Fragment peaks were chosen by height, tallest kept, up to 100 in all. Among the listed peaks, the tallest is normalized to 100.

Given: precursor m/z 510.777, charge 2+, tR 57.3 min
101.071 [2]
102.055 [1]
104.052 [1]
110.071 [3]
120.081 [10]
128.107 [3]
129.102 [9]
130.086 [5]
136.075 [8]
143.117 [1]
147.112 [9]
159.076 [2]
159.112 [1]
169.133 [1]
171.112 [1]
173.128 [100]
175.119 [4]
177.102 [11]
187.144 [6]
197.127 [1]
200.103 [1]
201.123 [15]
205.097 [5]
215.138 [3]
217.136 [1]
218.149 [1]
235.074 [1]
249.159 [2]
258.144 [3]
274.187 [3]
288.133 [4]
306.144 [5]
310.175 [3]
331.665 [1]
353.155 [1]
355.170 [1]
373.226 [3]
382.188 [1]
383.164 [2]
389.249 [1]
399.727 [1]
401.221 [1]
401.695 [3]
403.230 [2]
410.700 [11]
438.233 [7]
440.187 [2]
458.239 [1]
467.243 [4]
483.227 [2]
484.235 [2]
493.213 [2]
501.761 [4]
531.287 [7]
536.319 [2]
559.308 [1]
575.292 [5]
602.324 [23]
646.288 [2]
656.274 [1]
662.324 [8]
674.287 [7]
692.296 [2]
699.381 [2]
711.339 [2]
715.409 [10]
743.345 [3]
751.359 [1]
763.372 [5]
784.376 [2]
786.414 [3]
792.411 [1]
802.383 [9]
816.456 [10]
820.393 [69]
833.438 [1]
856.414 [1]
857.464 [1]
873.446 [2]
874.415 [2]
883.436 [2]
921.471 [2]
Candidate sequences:
- GFTLAQEVR, 99%
Molecular formula: C45H73N13O14; Share of listed intensity explained: 21%; Bond coverage: 7 of 8; Cleavage: one end was not made by the enzyme
Assignments: 101.071 is immonium Q | 102.055 is immonium E | 120.081 is immonium F | 175.119 is y1 | 177.102 is a2 | 205.097 is b2 | 274.187 is y2 | 288.133 is b3-H2O | 306.144 is b3 | 399.727 is y7-H2O 2+ | 401.221 is b4-H2O | 403.230 is y3 | 531.287 is y4 | 602.324 is y5 | 715.409 is y6 | 816.456 is y7

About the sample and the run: The peptides come from proteins digested with trypsin. Which instrument and fragmentation? Orbitrap Exploris 480 and HCD.